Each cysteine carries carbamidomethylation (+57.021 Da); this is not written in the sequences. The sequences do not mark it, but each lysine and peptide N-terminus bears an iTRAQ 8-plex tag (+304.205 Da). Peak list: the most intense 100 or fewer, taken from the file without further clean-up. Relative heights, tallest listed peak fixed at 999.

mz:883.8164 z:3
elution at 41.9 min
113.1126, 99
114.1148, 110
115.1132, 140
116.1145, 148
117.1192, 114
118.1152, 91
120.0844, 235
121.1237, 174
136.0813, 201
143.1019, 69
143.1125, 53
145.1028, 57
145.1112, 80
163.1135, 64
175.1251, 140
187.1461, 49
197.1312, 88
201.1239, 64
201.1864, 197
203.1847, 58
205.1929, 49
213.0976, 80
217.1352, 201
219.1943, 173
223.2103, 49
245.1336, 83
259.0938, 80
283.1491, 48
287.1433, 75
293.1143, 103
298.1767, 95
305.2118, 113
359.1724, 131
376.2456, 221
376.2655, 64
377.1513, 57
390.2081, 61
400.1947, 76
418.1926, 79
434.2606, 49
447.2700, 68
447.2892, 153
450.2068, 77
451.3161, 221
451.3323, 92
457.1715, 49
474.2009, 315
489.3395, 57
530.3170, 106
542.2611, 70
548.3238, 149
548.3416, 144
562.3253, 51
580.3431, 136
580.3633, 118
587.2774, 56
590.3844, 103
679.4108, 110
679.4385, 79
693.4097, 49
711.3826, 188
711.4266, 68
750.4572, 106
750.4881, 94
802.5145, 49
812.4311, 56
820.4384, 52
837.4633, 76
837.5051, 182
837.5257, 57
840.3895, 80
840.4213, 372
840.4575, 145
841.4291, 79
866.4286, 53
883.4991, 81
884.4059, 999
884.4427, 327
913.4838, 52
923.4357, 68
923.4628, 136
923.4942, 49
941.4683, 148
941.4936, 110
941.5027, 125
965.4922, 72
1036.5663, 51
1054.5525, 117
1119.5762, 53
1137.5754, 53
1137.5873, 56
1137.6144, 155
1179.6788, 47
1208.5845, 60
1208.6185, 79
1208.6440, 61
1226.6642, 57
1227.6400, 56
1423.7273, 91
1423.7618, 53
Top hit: AATYETLTAPFNDLSAVEK
Probability correct: 99%
Alternative assignments: none in contention
Modifications: only the fixed ones | Protein: glutamate-1-semialdehyde 2,1-aminomutase (Ahy_A03g016588, A0A445E3R9) | Taxon: Arachis hypogaea | Observed mass: 2648.427 Da | Stretches of unproven order: Y4-E5, T8-A9, P10-F11, N12-L14
Annotation:
113.1126	tag reporter
114.1148	tag reporter
115.1132	tag reporter
116.1145	tag reporter
117.1192	tag reporter
118.1152	tag reporter
305.2118	intact tag
359.1724	int. PFN
376.2456	b1
447.2892	b2
451.3161	y1
474.2009	int. PFND
530.3170	b3-H2O
548.3416	b3
580.3633	y2
679.4385	y3
750.4572	y4
837.5051	y5
840.4575	b5
923.4628	b6-H2O
941.4936	b6
1036.5663	b7-H2O
1054.5525	b7
1137.5873	y18^2+
1137.6144	b8-H2O
1179.6788	y8
1208.6440	b9-H2O
1226.6642	b9
1423.7618	y10

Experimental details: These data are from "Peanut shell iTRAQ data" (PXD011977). The sample under study is from Arachis hypogaea. Experimental condition: run type: fraction series; material: shell; extract: high-pH reversed-phase peptide fraction; itraq channels: mixed treatment conditions. enzyme=trypsin. Spectra from TripleTOF 5600.